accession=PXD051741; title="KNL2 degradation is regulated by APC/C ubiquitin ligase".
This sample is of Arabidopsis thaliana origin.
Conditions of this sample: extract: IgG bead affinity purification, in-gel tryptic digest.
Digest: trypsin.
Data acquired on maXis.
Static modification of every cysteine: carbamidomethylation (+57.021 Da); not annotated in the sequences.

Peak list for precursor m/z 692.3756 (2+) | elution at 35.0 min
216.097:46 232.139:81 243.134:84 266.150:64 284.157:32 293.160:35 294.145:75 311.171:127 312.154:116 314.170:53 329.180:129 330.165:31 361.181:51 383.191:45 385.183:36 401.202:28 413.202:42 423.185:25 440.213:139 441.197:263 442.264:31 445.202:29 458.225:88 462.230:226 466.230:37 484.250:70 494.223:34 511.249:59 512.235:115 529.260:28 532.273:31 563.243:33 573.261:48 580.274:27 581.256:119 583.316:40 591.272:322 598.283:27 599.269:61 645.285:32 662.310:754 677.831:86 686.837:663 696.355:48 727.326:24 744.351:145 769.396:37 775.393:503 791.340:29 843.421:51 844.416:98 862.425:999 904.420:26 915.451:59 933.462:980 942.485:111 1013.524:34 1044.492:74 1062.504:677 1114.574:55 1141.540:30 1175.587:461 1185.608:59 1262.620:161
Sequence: VVATAVVPDEVER
Confidence: fairly high
Neutral mass: 1382.737 Da
Peak annotations: [(744.35, "y6"), (942.49, "y8"), (1185.61, "y11"), (1114.57, "y10"), (843.42, "y7"), (413.20, "y7-H2O 2+"), (1013.52, "y9"), (442.26, "b5"), (532.27, "y4"), (727.33, "y6-NH3")]